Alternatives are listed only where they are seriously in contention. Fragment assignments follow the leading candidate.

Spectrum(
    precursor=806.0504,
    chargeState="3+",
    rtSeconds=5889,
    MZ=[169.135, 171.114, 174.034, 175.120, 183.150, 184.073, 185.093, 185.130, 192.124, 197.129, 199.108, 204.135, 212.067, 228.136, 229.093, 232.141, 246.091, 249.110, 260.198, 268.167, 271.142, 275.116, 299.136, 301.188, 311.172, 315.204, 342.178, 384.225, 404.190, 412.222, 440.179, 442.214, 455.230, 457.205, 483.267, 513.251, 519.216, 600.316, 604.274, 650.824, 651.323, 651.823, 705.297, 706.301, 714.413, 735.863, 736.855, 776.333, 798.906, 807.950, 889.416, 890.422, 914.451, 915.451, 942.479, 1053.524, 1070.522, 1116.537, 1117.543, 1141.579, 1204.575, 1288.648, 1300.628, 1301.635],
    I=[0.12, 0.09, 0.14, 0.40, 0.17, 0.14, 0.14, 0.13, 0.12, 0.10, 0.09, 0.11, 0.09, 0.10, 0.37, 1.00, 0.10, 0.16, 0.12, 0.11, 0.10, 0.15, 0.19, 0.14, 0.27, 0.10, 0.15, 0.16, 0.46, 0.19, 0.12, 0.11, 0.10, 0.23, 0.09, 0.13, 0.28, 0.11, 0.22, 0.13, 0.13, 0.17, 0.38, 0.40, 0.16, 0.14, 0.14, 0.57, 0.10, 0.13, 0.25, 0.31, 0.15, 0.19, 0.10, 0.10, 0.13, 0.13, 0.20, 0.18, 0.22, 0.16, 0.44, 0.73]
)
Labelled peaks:
- 175.120: y1 +R
- 232.141: y2 +G
- 404.190: y4 +GN[Deamidated]
- 519.216: y5 +D
- 705.297: y6 +W
- 776.333: y7 +A
- 889.416: y8 +I
- 1116.537: y11 +GGL
- 1300.628: y13 +PS
- 650.824: y13^2+
- 229.093: b2 +NN
- 342.178: b3 +L
- 457.205: b4 +D
- 604.274: b5 +F
- 212.067: b2-NH3
- 440.179: b4-NH3
- 169.135: int(PV-CO)
- 171.114: int(GL)
- 185.093: int(PS)
- 185.130: int(IA)
- 197.129: int(PV)
- 228.136: int(NL)
- 246.091: int(NM)
- 299.136: int(PSGG)
- 311.172: int(PVN)
- 412.222: int(PSGGL)
- 442.214: int(PVNM)
- 513.251: int(PVNMA)
- 651.323: y13^2+ M+1
- 651.823: y13^2+ M+2
Proposed sequence: NNLDFPVNMAPSGGLIAWDGN[Deamidated]GR, 98%
Molecular formula: C105H158N30O34S
Monoisotopic mass: 2415.1277 Da
Precursor mass error: +0.7 ppm
Bond coverage: 13 of 22
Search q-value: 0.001
Protein match: Ferroxidase-like protein (FOX1, Q8LL91)
Position in protein: 184-206
Organism: Chlamydomonas reinhardtii
Measured neutral mass: 2415.129 Da

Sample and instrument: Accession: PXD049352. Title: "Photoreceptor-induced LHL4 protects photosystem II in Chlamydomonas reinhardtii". Sample source (organism): Chlamydomonas reinhardtii. Proteins were subjected to digestion with trypsin. Instrument of acquisition: Orbitrap Exploris 480.